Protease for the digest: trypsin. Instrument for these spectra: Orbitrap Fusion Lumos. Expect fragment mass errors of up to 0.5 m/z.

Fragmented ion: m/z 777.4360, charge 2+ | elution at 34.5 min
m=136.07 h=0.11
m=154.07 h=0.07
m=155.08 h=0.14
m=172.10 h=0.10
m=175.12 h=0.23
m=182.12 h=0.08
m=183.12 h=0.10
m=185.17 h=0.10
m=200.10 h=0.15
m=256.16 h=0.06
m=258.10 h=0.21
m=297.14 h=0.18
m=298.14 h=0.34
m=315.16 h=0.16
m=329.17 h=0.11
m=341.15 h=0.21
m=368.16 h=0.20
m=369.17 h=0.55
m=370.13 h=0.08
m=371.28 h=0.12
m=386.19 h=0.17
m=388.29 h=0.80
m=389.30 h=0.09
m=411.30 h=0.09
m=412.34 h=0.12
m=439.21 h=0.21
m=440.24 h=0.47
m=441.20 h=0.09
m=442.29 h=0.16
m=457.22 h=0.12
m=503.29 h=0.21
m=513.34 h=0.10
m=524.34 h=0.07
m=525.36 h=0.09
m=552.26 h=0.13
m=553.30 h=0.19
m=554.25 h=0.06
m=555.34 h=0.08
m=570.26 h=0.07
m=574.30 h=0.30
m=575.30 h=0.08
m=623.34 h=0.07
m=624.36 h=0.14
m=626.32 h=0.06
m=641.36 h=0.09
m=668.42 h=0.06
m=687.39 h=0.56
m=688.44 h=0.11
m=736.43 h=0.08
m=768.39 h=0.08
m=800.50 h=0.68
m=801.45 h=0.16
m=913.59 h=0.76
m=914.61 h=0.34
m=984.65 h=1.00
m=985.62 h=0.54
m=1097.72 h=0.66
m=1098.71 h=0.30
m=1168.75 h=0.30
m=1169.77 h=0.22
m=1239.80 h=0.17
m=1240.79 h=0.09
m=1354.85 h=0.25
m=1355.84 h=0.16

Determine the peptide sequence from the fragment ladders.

The precursor's neutral mass is 1552.857 Da, given m/z 777.4360 and charge 2+.

From the C-terminus, the y series, with water plus one proton (19.018) as its origin:
y1 175.12: +156.10 = R
y 388.29: +213.17 = a gap, perhaps G + R, or N + V
y 503.29: +115.00 = D
y 574.30: +71.01 = A
y 687.39: +113.09 = L/I
y 800.50: +113.11 = L/I
y 913.59: +113.09 = L/I
y 984.65: +71.06 = A
y 1097.72: +113.07 = L/I
y 1168.75: +71.03 = A
y 1239.80: +71.05 = A
y 1354.85: +115.05 = D
From: last y ion; to: whole peptide (MH+); difference: 199.01 = a gap, perhaps A + K/Q

b ions in order from the N-terminus, measured from a proton (1.007):
b2 200.10: +199.09 = a gap, perhaps A + K/Q
b3 315.16: +115.06 = D
b4 386.19: +71.03 = A
b5 457.22: +71.03 = A
b6 570.26: +113.04 = L/I
b7 641.36: +71.10 = A

These steps get as far as [gap 199.09]DAALALLLAD[gap 213.17]R, leaving the gaps open. Leu and Ile weigh the same, so both are written L.

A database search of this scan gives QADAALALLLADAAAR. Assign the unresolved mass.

199.09 = QA (calculated 199.096)
213.17 = AAA (calculated 213.111)
Calculated mass 1552.857 Da; observed 1552.857 Da.

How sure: 99%
Explained peaks: 984.65: y10, 388.29: y4, 913.59: y9, 800.50: y8, 1097.72: y11, 687.39: y7, 369.17: b4-NH3, 985.62: y10 isotope, 440.24: b5-NH3, 914.61: y9 isotope, 298.14: b3-NH3, 1098.71: y11 isotope, 1168.75: y12, 574.30: y6, 1354.85: y14, 175.12: y1, 1169.77: y12 isotope, 503.29: y5, 439.21: b5-H2O, 368.16: b4-H2O, 553.30: b6-NH3, 297.14: b3-H2O, 386.19: b4, 1239.80: y13, 801.45: y8 isotope, 315.16: b3, 1355.84: y14 isotope, 200.10: b2, 624.36: b7-NH3, 552.26: b6-H2O, 457.22: b5, 371.28: y4-NH3, 688.44: y7 isotope, 172.10: a2, 183.12: b2-NH3, 641.36: b7, 389.30: y4 isotope, 1240.79: y13 isotope, 441.20: b5-NH3 isotope, 370.13: b4-NH3 isotope, 768.39: p-H2O++, 736.43: b8-H2O, 182.12: b2-H2O, 575.30: y6 isotope, 570.26: b6, 623.34: b7-H2O, 554.25: b6-NH3 isotope